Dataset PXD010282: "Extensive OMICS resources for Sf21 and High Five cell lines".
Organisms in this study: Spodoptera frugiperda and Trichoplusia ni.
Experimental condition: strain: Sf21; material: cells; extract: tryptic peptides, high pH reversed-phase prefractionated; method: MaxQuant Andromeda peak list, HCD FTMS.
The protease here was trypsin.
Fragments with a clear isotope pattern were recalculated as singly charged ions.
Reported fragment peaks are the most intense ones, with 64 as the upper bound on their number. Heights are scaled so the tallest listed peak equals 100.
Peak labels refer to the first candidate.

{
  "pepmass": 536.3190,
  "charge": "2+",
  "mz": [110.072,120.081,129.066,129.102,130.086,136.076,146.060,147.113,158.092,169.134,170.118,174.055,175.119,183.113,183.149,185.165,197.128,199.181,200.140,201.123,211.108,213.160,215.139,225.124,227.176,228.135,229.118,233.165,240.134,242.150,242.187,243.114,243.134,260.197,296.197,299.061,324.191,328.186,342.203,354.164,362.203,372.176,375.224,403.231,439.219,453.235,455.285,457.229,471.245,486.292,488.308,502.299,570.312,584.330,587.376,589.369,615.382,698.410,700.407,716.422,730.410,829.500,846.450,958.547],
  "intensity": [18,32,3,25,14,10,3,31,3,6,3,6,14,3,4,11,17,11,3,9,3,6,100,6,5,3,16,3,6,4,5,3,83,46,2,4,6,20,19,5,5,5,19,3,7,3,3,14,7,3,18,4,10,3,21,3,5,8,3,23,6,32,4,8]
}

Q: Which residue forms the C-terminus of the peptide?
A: K (lysine).

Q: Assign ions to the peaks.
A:
147.11 → y1
260.20 → y2
375.22 → y3
488.31 → y4
587.38 → y5
716.42 → y6
829.50 → y7
958.55 → y8
243.13 → b2
584.33 → b5
129.10 → y1-H2O
130.09 → y1-NH3
242.19 → y2-H2O
698.41 → y6-H2O
225.12 → b2-H2O
215.14 → a2
185.17 → internal VL-CO
201.12 → internal EV-CO
211.11 → internal EV-H2O
213.16 → internal VL
229.12 → internal EV
324.19 → internal IEV-H2O
328.19 → internal VLD
342.20 → internal IEV
354.16 → internal EIE-H2O
372.18 → internal EIE
455.29 → internal IEVL
457.23 → internal EVLD
471.25 → internal EIEV

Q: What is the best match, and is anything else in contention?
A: LEIEVLDIK
ID confidence: firm, 99%
Next best: none